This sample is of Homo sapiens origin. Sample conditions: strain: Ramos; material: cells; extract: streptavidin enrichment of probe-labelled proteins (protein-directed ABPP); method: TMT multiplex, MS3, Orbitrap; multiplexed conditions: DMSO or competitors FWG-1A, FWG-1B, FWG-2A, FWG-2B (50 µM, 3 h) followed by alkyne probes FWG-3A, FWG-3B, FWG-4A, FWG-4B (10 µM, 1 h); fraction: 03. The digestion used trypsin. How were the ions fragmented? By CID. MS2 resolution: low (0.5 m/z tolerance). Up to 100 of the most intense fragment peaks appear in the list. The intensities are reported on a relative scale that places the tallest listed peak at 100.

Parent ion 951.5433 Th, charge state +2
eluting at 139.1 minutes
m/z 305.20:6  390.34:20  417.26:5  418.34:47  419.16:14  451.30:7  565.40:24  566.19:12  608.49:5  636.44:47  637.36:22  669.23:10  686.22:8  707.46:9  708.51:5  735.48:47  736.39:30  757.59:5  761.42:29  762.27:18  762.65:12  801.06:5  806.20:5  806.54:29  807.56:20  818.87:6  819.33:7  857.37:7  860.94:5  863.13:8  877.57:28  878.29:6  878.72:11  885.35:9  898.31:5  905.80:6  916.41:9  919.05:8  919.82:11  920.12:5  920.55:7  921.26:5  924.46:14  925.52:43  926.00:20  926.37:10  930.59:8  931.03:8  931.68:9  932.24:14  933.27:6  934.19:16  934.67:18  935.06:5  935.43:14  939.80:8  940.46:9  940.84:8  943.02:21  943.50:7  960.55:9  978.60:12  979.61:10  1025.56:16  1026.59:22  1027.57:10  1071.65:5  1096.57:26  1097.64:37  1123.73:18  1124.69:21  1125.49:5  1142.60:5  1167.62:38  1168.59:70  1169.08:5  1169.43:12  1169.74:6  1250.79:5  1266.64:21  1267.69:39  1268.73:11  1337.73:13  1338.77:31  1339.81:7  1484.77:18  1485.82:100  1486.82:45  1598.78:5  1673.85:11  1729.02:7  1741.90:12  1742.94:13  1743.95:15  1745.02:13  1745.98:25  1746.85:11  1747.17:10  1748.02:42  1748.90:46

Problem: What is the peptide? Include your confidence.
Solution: (tmtpro)-IFAVAATYPYQVVR (secure)

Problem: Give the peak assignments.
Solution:
| m/z | ion |
|---|---|
| 761.42 | y(6) |
| 924.46 | y(7) |
| 1025.56 | y(8) |
| 1096.57 | y(9) |
| 1167.62 | y(10) |
| 1266.64 | y(11) |
| 1337.73 | y(12) |
| 1484.77 | y(13) |
| 418.34 | b(1) |
| 565.40 | b(2) |
| 636.44 | b(3) |
| 735.48 | b(4) |
| 806.54 | b(5) |
| 877.57 | b(6) |
| 978.60 | b(7) |
| 960.55 | b(7)-H2O |
| 1123.73 | b(8)-H2O |
| 390.34 | a(1) |
| 608.49 | a(3) |
| 707.46 | a(4) |
| 419.16 | b(1) iso1 |
| 637.36 | b(3) iso1 |
| 762.27 | y(6) iso1 |

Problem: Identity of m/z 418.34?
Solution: At m/z 418.34 the ion is b(1), which denotes the first residue (I), charge 1+.

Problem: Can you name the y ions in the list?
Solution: y6, y7, y8, y9, y10, y11, y12 and y13.

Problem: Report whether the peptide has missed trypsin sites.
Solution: Zero missed sites.